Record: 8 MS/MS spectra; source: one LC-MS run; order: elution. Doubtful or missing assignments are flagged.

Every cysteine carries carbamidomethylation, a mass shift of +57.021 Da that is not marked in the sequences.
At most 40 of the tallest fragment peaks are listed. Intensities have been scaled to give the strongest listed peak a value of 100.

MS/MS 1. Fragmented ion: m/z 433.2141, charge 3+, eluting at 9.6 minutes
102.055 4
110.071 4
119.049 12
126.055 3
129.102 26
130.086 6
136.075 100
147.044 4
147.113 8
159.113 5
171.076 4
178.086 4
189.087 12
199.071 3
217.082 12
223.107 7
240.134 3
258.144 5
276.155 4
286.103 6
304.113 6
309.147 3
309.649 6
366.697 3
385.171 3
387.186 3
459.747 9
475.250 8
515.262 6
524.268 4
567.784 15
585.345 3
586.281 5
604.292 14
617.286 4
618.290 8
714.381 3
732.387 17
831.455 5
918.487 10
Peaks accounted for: imm. E at 102.055, y1-H2O at 129.102, y1-NH3 at 130.086, imm. Y at 136.075, y1 at 147.113, internal SE-CO at 189.087, internal SE-H2O at 199.071, internal SE at 217.082, a2 at 223.107, y2-H2O at 258.144, y2 at 276.155, internal SES-H2O at 286.103, internal SES at 304.113, y6++ at 366.697, y3-NH3 at 387.186, y8++ at 459.747, y4 at 475.250, y9-H2O++ at 515.262, y9++ at 524.268, y10++ at 567.784, y5-H2O at 586.281, y5 at 604.292, y6-H2O at 714.381, y6 at 732.387, y7 at 831.455, y8 at 918.487
Proposed sequence: YSESVKEAQEK
Certainty: 99%
Competing matches: none found

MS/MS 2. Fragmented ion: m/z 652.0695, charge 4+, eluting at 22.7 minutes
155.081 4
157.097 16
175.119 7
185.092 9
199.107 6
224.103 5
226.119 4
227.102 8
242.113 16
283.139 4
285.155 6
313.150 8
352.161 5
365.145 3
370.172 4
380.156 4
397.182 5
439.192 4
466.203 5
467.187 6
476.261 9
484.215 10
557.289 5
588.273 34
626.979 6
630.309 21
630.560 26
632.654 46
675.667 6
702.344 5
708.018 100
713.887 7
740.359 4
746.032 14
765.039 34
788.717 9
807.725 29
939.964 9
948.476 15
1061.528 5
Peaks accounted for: internal PG at 155.081, a2 at 157.097, y1 at 175.119, b2 at 185.092, internal PE-CO at 199.107, b3-H2O at 224.103, internal PGA at 226.119, internal PE at 227.102, b3 at 242.113, internal PGAG at 283.139, a4 at 285.155, b4 at 313.150, b5-H2O at 352.161, b5 at 370.172, internal PGAGN at 397.182, b6-H2O at 466.203, b6-NH3 at 467.187, y13+++ at 476.261, b6 at 484.215, y15+++ at 557.289, y24++++ at 630.309, y24++++ isotope at 630.560, y17+++ at 632.654, y18+++ at 675.667, y19+++ at 708.018, y13++ at 713.887, y20+++ at 746.032, y21+++ at 765.039, y22+++ at 788.717, y23+++ at 807.725, y17-NH3++ at 939.964, y17++ at 948.476, y19++ at 1061.528
Proposed sequence: SPGAGNPEPEQDCAARAPVRAEAVR
Certainty: 90%
Competing matches: none found

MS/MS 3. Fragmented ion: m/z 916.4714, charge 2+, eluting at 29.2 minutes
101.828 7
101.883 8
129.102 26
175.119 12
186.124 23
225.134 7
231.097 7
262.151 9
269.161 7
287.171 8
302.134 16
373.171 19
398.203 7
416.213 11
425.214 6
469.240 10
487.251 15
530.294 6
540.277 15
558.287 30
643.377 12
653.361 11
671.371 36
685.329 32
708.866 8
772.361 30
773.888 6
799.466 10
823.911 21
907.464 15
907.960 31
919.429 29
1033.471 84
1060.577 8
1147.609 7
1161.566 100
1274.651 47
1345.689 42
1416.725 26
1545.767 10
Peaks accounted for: y1 at 175.119, b2 at 186.124, internal TE at 231.097, y2 at 262.151, b3-H2O at 269.161, b3 at 287.171, internal TEA at 302.134, internal TEAA at 373.171, b4-H2O at 398.203, b4 at 416.213, y3 at 425.214, b5-H2O at 469.240, b5 at 487.251, a6 at 530.294, b6-H2O at 540.277, b6 at 558.287, a7 at 643.377, b7-H2O at 653.361, b7 at 671.371, y5 at 685.329, y12++ at 708.866, y6 at 772.361, b8 at 799.466, y14++ at 823.911, parent-H2O++ at 907.464, parent-NH3++ at 907.960, y7 at 919.429, y8 at 1033.471, b10 at 1060.577, b11 at 1147.609, y9 at 1161.566, y10 at 1274.651, y11 at 1345.689, y12 at 1416.725, y13 at 1545.767
Proposed sequence: GKTEAAIKNFSPYYSR
Certainty: 99%
Competing matches: none found

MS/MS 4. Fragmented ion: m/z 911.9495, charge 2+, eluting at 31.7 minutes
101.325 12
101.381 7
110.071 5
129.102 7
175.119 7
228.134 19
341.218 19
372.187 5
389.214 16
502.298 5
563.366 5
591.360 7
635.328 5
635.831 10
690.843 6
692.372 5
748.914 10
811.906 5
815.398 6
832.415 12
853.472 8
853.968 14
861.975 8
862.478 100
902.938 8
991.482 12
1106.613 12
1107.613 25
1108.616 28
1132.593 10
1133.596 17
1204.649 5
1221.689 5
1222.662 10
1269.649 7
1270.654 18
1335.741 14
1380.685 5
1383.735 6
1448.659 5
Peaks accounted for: y1 at 175.119, y7-NH3 at 815.398, y7 at 832.415, parent-H2O++ at 902.938, b9 at 991.482, b13 at 1448.659
Proposed sequence: AFRETGITDEEQAISR
Certainty: 60%
Competing matches: none of these (prob. 40%)

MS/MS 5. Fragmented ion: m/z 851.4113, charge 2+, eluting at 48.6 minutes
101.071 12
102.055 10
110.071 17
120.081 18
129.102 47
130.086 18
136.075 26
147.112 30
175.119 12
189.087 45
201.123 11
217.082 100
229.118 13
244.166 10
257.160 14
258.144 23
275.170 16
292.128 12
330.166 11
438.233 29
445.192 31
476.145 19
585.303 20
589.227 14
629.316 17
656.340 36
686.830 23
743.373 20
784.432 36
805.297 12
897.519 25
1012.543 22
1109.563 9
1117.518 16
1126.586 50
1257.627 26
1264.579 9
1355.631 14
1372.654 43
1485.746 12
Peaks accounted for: imm. Q at 101.071, imm. E at 102.055, imm. F at 120.081, y1-H2O at 129.102, y1-NH3 at 130.086, imm. Y at 136.075, y1 at 147.112, a2 at 189.087, internal ID-CO at 201.123, b2 at 217.082, internal ID at 229.118, y2-H2O at 257.160, y2-NH3 at 258.144, y2 at 275.170, internal YQ at 292.128, b3 at 330.166, y3 at 438.233, b4 at 445.192, internal DMND at 476.145, y4 at 585.303, y10++ at 629.316, y5 at 656.340, y11++ at 686.830, y12++ at 743.373, y6 at 784.432, b7 at 805.297, y7 at 897.519, y8 at 1012.543, y9-NH3 at 1109.563, b10 at 1117.518, y9 at 1126.586, y10 at 1257.627, b11 at 1264.579, y11-NH3 at 1355.631, y11 at 1372.654, y12 at 1485.746
Proposed sequence: SEIDMNDIKAFYQK
Certainty: 99%
Competing matches: none found

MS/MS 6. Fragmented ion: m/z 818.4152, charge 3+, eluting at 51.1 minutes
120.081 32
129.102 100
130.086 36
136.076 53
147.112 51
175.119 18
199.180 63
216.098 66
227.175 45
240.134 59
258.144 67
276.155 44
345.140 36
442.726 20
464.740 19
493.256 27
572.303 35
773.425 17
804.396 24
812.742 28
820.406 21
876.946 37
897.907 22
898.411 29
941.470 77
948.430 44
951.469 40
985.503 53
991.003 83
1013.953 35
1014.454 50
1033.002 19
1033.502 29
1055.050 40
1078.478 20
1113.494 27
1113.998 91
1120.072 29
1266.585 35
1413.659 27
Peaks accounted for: imm. F at 120.081, y1-H2O at 129.102, y1-NH3 at 130.086, imm. Y at 136.076, y1 at 147.112, b2 at 216.098, y2-H2O at 258.144, y2 at 276.155, b3 at 345.140, y7++ at 442.726, b5 at 572.303, parent-NH3+++ at 812.742, y13++ at 820.406, y14++ at 876.946, y15++ at 941.470, b16++ at 951.469, y16++ at 991.003, b17++ at 1033.002, b17++ isotope at 1033.502, y17++ at 1055.050
Proposed sequence: TNEKVELQELNDRFANYIEK
Certainty: 99%
Competing matches: none found

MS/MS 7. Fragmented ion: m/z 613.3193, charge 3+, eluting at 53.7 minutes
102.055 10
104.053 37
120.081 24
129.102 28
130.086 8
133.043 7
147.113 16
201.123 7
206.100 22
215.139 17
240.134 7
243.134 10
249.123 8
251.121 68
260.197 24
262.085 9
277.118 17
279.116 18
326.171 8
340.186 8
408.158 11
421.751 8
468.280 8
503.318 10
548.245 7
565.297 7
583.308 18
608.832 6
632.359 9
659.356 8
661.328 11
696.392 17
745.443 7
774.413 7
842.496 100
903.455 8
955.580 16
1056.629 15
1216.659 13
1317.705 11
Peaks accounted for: imm. E at 102.055, imm. M at 104.053, imm. F at 120.081, y1-H2O at 129.102, y1-NH3 at 130.086, imm. C(cam) at 133.043, y1 at 147.113, internal LT at 215.139, internal EL at 243.134, internal FE-CO at 249.123, a2 at 251.121, y2 at 260.197, internal TC at 262.085, internal FE at 277.118, b2 at 279.116, internal PLE at 340.186, b3 at 408.158, y7++ at 421.751, internal PLEK at 468.280, y4 at 503.318, internal PLEKD at 583.308, y10++ at 608.832, y5 at 632.359, y11++ at 659.356, internal PLEKDL at 696.392, y6 at 745.443, y7 at 842.496, y8 at 955.580, y9 at 1056.629, y10 at 1216.659, y11 at 1317.705
Proposed sequence: MFELTCTLPLEKDLK
Certainty: 99%
Competing matches: none found

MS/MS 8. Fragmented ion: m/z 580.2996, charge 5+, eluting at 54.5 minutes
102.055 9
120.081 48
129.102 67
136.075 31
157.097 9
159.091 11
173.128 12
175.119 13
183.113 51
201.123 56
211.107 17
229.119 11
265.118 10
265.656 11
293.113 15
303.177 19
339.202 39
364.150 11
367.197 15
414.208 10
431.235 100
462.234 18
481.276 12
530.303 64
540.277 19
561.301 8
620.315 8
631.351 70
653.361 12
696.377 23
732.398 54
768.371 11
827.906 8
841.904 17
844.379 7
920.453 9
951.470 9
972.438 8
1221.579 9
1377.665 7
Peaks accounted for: a1 at 102.055, imm. F at 120.081, internal VG-CO at 129.102, imm. Y at 136.075, internal VG at 157.097, imm. W at 159.091, y1 at 175.119, a2 at 201.123, b2-H2O at 211.107, b2 at 229.119, internal YE-CO at 265.118, y4++ at 265.656, internal YE at 293.113, y2 at 303.177, internal YEA at 364.150, b4-H2O at 367.197, y3-NH3 at 414.208, y3 at 431.235, internal KGEF at 462.234, y4 at 530.303, y5 at 631.351, y6 at 732.398, b17-H2O++ at 951.470
Proposed sequence: EVGVYEALKDDSWLKGEFVTTVQQR
Certainty: 90%
Competing matches: none found

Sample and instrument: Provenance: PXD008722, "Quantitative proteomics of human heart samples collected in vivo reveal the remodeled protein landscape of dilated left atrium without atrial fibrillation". The biological source of the sample is Homo sapiens. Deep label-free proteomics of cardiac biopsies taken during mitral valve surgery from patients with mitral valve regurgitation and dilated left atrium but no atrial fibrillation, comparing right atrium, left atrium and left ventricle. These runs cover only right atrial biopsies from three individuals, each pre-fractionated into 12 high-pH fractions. Sample details: material: right atrium biopsy; clinical group: mitral valve regurgitation; fraction: 4. Proteins were digested with trypsin. Which instrument and fragmentation? Q Exactive and HCD.